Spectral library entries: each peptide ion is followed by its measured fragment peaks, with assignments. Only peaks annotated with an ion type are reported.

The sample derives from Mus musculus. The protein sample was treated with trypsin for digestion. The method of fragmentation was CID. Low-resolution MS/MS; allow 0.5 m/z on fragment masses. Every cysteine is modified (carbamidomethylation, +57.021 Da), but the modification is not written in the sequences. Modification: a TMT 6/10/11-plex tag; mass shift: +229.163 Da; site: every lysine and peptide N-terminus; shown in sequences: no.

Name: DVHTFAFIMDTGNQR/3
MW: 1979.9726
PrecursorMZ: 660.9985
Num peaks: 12
450.84 15 b6++
474.06 4 y4
524.26 22 b7++
575.06 7 y5
577.02 8 y10++
580.83 28 b8++
646.07 100 b9++
654.85 50 precursor-H2O+++
690.08 8 y6
701.10 12 y12++
821.09 14 y7
934.19 6 y8
ID confidence: 0.98

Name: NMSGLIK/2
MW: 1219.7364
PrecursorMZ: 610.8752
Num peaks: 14
344.13 9 b1
376.18 25 y1
475.23 12 b2
489.08 9 y2
562.12 9 b3
584.37 100 y3-H2O
619.01 6 b4
659.36 11 y4
728.44 7 y5-H2O
732.11 15 b5
733.30 8 b5 iso1
746.38 17 y5
845.31 14 b6
877.31 17 y6
ID confidence: 0.99

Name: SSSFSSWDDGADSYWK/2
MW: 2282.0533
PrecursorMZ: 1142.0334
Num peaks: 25
376.17 13 y1
491.18 6 b3
562.21 16 y2
563.26 6 y2 iso1
610.24 5 a4
638.14 11 b4
639.13 5 b4 iso1
725.22 21 b5 or y3
794.13 6 b6-H2O
812.23 100 y4 or b6
927.27 11 y5
928.26 7 y5 iso1
970.23 4 a7
998.26 10 b7 or y6
1037.27 3 y7-H2O
1055.32 85 y7
1113.28 53 b8
1170.34 35 y8
1228.33 76 b9
1285.34 11 b10 or y9
1356.35 5 b11
1471.44 54 y10
1558.46 9 b13 or y11
1645.51 5 y12
1721.42 5 b14
ID confidence: 0.99

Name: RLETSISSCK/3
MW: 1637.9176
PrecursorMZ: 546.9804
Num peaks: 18
268.85 9 y2++
312.46 7 y3++
314.72 14 b3++
365.28 6 b4++
376.36 42 y1
386.56 8 b1
399.99 8 b5-H2O++
408.72 15 b5++
465.17 37 b6++
499.92 31 b7-H2O++
508.84 41 b7++
536.36 35 y2
540.97 100 precursor-H2O+++
623.41 44 y3
710.33 63 y4
816.34 12 b5
929.45 9 b6
1011.46 6 y7
ID confidence: 0.99

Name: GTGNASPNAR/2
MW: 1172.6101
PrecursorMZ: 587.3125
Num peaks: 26
175.18 5 y1
246.17 2 y2
287.30 4 b1
343.24 3 y3-NH3
388.36 7 b2
440.23 18 y4-NH3
445.38 4 b3
457.29 15 y4
526.23 4 y5-H2O
527.20 4 y5-NH3
544.27 10 y5
545.46 2 y5 iso1
559.26 16 b4
578.55 100 precursor-H2O++
602.30 5 a5
615.27 8 y6
630.23 19 b5
689.40 5 a6
699.30 7 b6-H2O
717.44 81 b6
729.22 3 y7
786.26 13 y8
887.49 13 y9
928.47 11 b8
971.54 2 a9
999.57 24 b9
ID confidence: 0.99